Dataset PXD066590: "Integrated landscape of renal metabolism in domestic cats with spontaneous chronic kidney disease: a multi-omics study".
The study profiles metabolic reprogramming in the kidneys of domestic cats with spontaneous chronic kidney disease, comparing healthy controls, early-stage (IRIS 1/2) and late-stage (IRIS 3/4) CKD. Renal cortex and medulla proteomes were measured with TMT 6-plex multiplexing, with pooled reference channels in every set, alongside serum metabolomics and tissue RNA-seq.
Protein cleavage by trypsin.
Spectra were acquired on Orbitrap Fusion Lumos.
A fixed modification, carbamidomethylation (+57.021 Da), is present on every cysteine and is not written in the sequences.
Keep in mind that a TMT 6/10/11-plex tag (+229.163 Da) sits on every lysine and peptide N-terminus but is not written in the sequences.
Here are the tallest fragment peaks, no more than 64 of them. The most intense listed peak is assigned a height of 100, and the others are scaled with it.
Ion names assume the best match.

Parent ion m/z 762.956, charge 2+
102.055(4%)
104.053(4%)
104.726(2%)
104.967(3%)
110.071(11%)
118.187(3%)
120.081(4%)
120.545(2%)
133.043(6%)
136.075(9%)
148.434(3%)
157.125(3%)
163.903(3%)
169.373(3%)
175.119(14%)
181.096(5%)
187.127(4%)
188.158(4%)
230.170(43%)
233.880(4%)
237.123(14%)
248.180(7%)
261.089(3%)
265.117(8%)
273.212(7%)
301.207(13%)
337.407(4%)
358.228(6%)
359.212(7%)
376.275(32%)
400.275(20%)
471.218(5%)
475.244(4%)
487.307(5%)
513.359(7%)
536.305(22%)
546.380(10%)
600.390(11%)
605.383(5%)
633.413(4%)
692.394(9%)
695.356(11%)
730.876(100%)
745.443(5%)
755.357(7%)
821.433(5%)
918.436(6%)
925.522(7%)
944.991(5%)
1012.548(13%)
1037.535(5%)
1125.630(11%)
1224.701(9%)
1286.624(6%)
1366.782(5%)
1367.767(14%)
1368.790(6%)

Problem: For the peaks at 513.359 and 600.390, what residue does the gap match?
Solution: The match is serine (S): gap 87.031, residue mass 87.032.

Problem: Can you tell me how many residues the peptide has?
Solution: 10 amino acid residues.

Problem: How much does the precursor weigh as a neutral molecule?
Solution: 1523.897 Da; that is (m/z − 1.00728) times 2.

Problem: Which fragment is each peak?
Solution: 376.275 is y1+; 546.380 is y3+; 925.522 is y6+; 1012.548 is y7+; 1125.630 is y8+; 1224.701 is y9+; 301.207 is b1+; 400.275 is b2+; 513.359 is b3+; 600.390 is b4+; 745.443 is b5-H2O+; 273.212 is a1+; 102.055 is immonium E; 136.075 is immonium Y; 230.170 is cleaved tag

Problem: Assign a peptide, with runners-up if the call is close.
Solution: AVISYSEGLK - 98%

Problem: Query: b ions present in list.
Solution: b1, b2, b3 and b4.

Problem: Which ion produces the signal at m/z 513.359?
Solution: At m/z 513.359 the ion is b3+, which denotes the first 3 residues (AVI), charge 1+.

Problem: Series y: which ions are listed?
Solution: y1, y3, y6, y7, y8 and y9.